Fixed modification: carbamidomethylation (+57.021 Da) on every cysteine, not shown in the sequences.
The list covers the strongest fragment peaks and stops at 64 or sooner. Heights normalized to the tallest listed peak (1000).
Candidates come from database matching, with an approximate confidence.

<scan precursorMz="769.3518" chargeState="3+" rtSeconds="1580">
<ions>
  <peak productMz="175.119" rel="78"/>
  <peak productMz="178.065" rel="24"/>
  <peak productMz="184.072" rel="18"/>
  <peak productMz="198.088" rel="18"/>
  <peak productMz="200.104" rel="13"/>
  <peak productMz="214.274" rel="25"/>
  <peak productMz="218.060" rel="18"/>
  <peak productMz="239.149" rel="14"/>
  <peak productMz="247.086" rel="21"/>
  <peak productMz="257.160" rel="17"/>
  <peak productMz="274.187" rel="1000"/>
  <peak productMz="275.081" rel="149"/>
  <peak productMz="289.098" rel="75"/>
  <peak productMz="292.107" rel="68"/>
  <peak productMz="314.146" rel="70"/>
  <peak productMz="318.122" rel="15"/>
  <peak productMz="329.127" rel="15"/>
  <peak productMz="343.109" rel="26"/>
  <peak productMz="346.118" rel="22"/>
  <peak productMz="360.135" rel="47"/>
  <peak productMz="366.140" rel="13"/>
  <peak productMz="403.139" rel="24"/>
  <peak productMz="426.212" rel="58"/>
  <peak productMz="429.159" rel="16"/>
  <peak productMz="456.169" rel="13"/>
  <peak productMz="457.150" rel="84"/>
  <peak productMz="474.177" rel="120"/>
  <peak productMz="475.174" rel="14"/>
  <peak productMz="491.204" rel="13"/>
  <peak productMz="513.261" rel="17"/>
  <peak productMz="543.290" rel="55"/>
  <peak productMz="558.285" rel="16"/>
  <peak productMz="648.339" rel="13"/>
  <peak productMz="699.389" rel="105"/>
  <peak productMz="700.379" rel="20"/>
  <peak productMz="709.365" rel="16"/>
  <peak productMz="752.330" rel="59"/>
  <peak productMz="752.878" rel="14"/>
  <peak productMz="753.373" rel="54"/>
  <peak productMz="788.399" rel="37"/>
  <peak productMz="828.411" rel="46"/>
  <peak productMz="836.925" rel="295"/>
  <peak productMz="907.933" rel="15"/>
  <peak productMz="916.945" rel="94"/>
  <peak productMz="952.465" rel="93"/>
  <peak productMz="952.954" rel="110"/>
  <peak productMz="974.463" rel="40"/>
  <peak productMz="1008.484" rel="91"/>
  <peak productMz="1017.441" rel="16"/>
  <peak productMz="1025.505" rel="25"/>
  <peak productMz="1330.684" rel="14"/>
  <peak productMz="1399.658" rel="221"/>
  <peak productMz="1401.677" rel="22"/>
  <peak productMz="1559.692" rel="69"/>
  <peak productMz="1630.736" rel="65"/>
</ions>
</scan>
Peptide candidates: {"GGCQACPASTYKPNDRPGDVR": "99%"}
Formula: C93H148N32O33S2; Precursor error: +0.3 ppm; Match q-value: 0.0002; Protein: Sushi, von Willebrand factor type A, EGF and pentraxin domain-containing protein 1 (DPMN_082738, A0A9D3Y9T2); Protein positions: 318-338
Annotated peaks: y1 at 175.119, y2 at 274.187, y5 at 543.290, y6 at 699.389, y9 at 1025.505, y9++ at 513.261, y12++ at 709.365, y13++ at 752.878, y14++ at 788.399, y15++ at 836.925, y16++ at 916.945, y17++ at 952.465, b3 at 275.081, b4 at 403.139, b5 at 474.177, y2-NH3 at 257.160, y9-NH3 at 1008.484, y15-NH3++ at 828.411, y16-H2O++ at 907.933, b5-H2O at 456.169, b5-NH3 at 457.150, a3 at 247.086, int(QA) at 200.104, int(GC) at 218.060, int(CQ) at 289.098, int(ACP) at 329.127, int(GCQ) at 346.118, int(CQA) at 360.135, int(DRPG) at 426.212, int(PASTYK) at 648.339

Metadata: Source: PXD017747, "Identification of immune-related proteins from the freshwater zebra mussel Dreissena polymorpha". In terms of species, the sample is from Dreissena polymorpha. Protease used: trypsin. Spectrometer: Q Exactive HF.